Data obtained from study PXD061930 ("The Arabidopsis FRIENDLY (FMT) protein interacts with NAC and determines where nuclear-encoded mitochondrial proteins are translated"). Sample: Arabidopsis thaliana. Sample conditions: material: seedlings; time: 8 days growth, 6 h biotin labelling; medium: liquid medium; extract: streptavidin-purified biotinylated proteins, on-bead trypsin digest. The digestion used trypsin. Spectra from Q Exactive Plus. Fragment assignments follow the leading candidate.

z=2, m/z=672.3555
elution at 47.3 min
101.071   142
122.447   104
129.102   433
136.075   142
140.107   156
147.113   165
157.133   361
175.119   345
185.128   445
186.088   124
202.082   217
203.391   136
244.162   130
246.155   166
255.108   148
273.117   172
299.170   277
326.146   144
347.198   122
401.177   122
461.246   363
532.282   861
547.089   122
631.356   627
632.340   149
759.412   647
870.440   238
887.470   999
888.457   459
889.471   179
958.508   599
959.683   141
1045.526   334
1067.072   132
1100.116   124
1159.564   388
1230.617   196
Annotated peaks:
  175.119 y1
  246.155 y2
  347.198 y3
  461.246 y4
  532.282 y5
  631.356 y6
  759.412 y7
  887.470 y8
  958.508 y9
  1045.526 y10
  1159.564 y11
  1230.617 y12
  185.128 b2
  299.170 b3
  870.440 y8-NH3
  157.133 a2
  186.088 internal-AN
  202.082 internal-NS
  255.108 internal-ANS-H2O
  273.117 internal-ANS
  401.177 internal-NSAQ
  101.071 immonium Q
Rank 1: IANSAQQVANTAR
Estimated confidence: 99%
Modifications: none; Precursor error: +0.8 ppm; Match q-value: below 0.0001; Neutral mass: 1342.696 Da; Order not fixed by the main ion series: none